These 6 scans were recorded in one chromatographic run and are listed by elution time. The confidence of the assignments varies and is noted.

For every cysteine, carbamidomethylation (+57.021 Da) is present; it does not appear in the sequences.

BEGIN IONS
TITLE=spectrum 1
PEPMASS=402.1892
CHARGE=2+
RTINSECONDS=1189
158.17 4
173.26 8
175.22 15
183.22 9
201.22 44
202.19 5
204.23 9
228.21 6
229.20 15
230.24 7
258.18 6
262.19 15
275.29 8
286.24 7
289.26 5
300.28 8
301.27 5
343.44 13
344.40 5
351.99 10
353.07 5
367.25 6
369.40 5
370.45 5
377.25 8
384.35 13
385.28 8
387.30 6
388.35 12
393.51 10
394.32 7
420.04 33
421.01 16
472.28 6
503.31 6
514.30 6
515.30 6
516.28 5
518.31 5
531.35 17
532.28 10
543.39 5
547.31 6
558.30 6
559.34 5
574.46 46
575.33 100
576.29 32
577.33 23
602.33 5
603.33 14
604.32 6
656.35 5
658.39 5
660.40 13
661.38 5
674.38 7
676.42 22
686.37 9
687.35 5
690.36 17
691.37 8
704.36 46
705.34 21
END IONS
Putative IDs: unknown
Measured neutral mass: 802.364 Da

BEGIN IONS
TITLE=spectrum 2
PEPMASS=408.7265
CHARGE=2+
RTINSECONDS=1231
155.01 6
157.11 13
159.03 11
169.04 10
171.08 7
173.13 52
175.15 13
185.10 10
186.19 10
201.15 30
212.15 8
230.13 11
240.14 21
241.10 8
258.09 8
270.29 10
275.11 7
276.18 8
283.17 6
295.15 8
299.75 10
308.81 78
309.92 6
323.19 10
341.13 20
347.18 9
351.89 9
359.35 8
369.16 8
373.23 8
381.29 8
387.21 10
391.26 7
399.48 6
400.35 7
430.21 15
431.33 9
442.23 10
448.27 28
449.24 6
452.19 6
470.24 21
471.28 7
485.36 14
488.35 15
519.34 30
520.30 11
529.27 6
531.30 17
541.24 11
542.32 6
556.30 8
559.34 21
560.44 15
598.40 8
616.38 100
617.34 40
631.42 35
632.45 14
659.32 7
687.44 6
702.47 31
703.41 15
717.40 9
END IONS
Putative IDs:
1. VTPATAEK - probable, 90%
Mods: none
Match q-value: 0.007
Measured neutral mass: 815.438 Da
Peaks accounted for: 616.38 y6; 308.81 y6(2+); 173.13 a2; 617.34 y6 13C; 201.15 b2; 519.34 y5; 448.27 y4; 470.24 b5; 430.21 y4-H2O; 520.30 y5 13C; 541.24 b6; 270.29 a3; 717.40 y7; 347.18 y3; 359.35 y7(2+); 276.18 y2; 369.16 b4; 471.28 b5 13C; 449.24 y4 13C; 452.19 b5-H2O

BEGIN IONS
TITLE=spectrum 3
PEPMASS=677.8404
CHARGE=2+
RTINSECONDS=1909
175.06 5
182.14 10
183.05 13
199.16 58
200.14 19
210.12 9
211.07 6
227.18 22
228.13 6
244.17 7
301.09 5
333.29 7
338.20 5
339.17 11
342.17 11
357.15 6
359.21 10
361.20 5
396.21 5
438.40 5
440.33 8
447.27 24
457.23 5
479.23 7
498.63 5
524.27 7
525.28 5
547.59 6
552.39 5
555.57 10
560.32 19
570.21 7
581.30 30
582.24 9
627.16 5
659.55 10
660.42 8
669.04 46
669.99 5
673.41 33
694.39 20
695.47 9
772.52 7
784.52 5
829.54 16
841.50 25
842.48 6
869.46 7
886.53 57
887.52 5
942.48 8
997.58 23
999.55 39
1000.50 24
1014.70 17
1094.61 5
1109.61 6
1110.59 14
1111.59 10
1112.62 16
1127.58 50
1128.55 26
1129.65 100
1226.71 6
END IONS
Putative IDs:
1. QVQGTFLGYGER - confident, 99%
Mods: none
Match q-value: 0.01
Measured neutral mass: 1353.666 Da
Peaks accounted for: 1127.58 y10; 669.04 precursor-H2O(2+); 999.55 y9; 581.30 y5; 1128.55 y10 13C; 841.50 y7; 1000.50 y9 13C; 694.39 y6; 1110.59 y10-NH3; 339.17 b3-NH3; 1111.59 y10-NH3 13C; 695.47 y6 13C; 582.24 y5 13C; 210.12 b2-H2O; 942.48 y8; 524.27 y4; 1226.71 y11; 842.48 y7 13C; 1109.61 y10-H2O; 228.13 b2; 396.21 b4-NH3; 338.20 b3-H2O; 175.06 y1; 361.20 y3

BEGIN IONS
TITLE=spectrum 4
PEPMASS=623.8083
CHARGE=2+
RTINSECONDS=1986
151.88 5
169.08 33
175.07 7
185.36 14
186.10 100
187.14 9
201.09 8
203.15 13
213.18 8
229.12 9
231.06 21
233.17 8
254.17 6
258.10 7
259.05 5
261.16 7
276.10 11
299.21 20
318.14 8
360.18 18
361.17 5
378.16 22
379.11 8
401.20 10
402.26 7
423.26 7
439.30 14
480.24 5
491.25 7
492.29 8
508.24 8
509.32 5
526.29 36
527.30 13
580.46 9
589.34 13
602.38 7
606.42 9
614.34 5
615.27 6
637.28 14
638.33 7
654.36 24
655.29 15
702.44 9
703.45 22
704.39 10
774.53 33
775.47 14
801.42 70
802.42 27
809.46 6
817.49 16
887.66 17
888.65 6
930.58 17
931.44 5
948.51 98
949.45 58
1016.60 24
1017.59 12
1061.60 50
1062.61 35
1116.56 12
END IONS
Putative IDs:
1. GQIFFQSYEK - confident, 99%
Mods: none
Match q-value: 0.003
Measured neutral mass: 1245.602 Da
Peaks accounted for: 186.10 b2; 948.51 y7; 801.42 y6; 949.45 y7 13C; 1061.60 y8; 526.29 y4; 1062.61 y8 13C; 169.08 b2-NH3; 802.42 y6 13C; 654.36 y5; 703.45 b6-H2O; 299.21 b3; 930.58 y7-H2O; 439.30 y3; 637.28 y5-NH3; 527.30 y4 13C; 276.10 y2; 401.20 y6(2+); 508.24 y4-H2O; 638.33 y5-NH3 13C; 258.10 y2-H2O

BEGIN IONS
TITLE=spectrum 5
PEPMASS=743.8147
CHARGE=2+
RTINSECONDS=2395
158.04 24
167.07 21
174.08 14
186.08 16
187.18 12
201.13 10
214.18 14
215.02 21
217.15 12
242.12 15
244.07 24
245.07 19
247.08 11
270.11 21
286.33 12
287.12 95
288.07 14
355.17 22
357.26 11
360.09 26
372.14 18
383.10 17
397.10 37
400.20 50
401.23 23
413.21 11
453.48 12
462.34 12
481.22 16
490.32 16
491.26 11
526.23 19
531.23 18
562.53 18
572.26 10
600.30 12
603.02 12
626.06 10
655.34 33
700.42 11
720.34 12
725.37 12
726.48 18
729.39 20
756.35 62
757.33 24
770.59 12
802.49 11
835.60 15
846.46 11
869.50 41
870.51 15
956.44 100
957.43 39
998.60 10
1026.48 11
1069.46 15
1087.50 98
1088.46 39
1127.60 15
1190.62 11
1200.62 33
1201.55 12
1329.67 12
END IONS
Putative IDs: no reliable match
Measured neutral mass: 1485.615 Da

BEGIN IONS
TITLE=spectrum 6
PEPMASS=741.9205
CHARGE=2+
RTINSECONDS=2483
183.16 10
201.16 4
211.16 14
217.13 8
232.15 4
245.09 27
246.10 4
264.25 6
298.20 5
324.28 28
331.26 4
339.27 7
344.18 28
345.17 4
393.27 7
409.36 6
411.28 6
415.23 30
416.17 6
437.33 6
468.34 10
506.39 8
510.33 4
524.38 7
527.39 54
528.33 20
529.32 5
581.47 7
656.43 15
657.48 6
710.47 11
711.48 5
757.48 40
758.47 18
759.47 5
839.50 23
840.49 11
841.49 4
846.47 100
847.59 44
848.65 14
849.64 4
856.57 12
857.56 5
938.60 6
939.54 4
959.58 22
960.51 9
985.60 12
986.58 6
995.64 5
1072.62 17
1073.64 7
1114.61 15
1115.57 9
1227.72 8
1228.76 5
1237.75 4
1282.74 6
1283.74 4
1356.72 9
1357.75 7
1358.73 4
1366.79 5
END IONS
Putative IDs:
1. SLPLLIPMSEVAGR - likely, 80%
Measured neutral mass: 1481.826 Da
Peaks accounted for: 846.47 y8; 847.59 y8 13C; 959.58 y9; 1072.62 y10; 183.16 b2-H2O; 960.51 y9 13C; 506.39 b5-H2O; 1073.64 y10 13C; 393.27 b4-H2O; 524.38 b5; 1282.74 y12; 411.28 b4; 298.20 b3; 232.15 y2; 1283.74 y12 13C; 201.16 b2

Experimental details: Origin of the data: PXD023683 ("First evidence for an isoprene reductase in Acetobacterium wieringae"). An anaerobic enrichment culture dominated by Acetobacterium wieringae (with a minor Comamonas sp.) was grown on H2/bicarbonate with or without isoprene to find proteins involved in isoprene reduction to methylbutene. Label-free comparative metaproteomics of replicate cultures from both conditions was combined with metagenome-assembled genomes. Sample details: organism: enrichment culture (Acetobacterium wieringae and Comamonas sp.); material: cells; medium: H2/bicarbonate minimal medium; treatment: isoprene; time: 10 days. Proteins were proteolysed with trypsin. Which instrument and fragmentation? Orbitrap Fusion Lumos and HCD. Fragment masses are of low resolution, good to about 0.5 m/z.